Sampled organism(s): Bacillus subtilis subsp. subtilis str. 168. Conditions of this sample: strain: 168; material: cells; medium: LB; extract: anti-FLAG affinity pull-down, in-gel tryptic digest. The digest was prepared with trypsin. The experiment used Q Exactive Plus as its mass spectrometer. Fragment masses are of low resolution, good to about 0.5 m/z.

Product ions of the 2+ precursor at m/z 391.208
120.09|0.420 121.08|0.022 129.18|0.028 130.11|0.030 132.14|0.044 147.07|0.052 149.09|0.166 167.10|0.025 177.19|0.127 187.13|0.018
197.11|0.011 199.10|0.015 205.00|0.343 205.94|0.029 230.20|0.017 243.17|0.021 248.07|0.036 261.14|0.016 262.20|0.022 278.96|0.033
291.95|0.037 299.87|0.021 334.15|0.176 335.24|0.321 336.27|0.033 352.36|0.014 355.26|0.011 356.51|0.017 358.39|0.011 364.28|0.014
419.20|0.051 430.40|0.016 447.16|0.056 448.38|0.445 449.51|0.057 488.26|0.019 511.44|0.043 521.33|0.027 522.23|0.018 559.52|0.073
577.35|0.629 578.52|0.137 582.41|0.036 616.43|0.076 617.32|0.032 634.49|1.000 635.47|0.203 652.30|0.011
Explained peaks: 147.07 (y1 +K) | 248.07 (y2 +T) | 335.24 (y3 +S) | 448.38 (y4 +I) | 577.35 (y5 +E) | 634.49 (y6 +G) | 205.00 (b2 +FG) | 334.15 (b3 +E) | 447.16 (b4 +I) | 129.18 (y1-H2O) | 130.11 (y1-NH3) | 616.43 (y6-H2O) | 177.19 (a2) | 419.20 (a4) | 449.51 (y4 iso1) | 578.52 (y5 iso1) | 635.47 (y6 iso1)
Candidates, best first:
  FGEISTK	confident
Mods: none
Formula: C35H56N8O12
Bond coverage: 6 of 6
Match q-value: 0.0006
Precursor neutral mass: 780.401 Da
Residues whose order the peaks leave open: none